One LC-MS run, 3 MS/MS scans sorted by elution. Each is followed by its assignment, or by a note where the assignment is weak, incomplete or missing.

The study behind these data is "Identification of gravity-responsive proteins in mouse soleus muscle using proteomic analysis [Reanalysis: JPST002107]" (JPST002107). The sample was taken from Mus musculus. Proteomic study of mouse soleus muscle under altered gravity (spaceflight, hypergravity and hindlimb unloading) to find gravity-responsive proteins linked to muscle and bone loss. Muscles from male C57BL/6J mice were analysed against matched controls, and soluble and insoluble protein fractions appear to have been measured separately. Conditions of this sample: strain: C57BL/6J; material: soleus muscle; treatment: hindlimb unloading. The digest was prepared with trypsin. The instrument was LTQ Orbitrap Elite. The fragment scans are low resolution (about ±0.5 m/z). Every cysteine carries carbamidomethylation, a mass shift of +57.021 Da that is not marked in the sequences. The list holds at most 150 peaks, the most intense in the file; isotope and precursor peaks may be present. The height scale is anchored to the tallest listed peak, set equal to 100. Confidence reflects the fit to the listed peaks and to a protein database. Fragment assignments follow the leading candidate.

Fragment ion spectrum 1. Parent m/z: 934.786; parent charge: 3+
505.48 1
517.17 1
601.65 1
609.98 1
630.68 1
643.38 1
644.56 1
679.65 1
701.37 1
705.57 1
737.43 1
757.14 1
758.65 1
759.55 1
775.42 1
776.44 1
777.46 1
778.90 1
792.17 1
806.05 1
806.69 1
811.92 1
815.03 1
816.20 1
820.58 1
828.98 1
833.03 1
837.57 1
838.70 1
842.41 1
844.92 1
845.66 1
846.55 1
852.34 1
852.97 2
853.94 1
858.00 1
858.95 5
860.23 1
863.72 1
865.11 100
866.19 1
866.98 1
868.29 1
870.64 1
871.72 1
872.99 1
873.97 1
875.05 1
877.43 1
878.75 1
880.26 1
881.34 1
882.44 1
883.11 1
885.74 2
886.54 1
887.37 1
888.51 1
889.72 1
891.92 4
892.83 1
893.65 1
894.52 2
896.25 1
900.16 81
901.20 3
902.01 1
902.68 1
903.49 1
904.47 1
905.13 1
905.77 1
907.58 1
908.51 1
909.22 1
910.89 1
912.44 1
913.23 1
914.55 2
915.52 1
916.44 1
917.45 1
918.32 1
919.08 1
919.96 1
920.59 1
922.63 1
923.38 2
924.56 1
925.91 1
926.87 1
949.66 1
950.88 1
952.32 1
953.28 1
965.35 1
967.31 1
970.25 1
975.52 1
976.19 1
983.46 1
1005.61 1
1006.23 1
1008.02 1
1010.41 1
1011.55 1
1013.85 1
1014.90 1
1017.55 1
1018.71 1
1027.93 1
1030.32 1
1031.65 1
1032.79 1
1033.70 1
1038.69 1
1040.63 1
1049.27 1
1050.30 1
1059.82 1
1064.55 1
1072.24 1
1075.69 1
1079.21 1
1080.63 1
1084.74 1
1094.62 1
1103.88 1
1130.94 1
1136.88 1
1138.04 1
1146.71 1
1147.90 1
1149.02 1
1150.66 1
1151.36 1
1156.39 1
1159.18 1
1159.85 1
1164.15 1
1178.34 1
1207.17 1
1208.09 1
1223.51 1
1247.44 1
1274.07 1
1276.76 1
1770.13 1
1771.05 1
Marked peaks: none
Assignment: none found

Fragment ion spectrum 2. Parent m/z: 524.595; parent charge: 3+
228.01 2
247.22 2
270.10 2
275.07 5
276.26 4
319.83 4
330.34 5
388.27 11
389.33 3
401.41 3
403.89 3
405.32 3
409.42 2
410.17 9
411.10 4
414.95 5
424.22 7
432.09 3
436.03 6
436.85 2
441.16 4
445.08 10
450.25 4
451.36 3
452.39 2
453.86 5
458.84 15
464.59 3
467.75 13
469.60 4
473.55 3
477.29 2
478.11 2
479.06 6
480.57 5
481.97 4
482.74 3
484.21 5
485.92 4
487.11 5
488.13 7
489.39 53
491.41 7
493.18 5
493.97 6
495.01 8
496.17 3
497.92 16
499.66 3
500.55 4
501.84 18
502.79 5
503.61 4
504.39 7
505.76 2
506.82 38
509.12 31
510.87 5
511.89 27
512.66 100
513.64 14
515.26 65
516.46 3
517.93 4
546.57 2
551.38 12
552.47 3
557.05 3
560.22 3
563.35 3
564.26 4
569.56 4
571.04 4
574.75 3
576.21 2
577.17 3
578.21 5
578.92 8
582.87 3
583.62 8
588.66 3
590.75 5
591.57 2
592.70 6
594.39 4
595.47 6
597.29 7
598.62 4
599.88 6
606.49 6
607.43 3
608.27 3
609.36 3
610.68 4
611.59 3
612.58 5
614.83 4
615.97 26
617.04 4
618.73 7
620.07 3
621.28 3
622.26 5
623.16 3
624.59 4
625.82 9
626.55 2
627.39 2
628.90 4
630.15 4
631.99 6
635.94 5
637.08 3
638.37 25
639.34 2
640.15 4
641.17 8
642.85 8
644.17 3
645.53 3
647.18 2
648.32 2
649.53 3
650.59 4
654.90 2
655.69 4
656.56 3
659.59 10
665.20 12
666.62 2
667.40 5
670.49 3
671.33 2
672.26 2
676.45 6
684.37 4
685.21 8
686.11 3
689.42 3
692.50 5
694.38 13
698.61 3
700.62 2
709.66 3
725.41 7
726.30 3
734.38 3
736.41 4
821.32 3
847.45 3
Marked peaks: none
Assignment: unknown

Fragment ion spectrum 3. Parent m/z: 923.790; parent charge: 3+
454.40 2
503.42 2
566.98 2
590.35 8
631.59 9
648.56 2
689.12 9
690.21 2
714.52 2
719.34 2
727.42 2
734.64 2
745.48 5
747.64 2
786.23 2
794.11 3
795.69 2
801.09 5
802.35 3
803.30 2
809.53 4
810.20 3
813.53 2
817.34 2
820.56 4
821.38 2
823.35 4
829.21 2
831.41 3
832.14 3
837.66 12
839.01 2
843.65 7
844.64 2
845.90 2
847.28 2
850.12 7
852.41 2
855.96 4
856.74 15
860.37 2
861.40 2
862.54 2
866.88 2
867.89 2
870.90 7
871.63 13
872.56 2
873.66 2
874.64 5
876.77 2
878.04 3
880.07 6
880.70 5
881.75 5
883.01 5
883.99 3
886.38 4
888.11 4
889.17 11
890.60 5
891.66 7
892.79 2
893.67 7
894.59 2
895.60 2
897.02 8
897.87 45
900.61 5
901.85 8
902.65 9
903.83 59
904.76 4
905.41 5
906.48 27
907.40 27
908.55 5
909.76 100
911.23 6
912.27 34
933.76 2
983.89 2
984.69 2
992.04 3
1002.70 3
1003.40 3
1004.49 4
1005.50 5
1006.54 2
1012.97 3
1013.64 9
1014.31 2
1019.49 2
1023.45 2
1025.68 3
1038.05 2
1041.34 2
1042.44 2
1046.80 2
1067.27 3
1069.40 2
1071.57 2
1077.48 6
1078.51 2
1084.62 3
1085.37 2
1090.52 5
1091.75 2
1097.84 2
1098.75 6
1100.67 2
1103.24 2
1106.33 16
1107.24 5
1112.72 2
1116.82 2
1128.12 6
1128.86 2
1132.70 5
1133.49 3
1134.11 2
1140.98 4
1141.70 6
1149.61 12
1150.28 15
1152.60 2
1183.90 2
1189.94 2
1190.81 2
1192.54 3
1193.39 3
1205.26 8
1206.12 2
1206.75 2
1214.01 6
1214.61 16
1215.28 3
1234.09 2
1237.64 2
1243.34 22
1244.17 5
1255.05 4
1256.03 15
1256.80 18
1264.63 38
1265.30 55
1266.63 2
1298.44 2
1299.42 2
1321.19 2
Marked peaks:
ion	m/z
y6	689.12
y7	802.35
y8	889.17
y19^2+	1106.33
y20^2+	1149.61
y22^2+	1264.63
y11-H2O	1243.34
y11^2+ or b11-H2O^2+	631.59
y22-NH3^2+ or y22-H2O^2+	1256.03
y6 isotope	690.21
y7 isotope	803.30
y11-H2O isotope	1244.17
Assignment: LQTESGEYSRQ[Deamidated]LDEKDSLVSQLSR 65%; alternatively LQTESGEYSR[Deamidated]QLDEKDSLVSQLSR 20%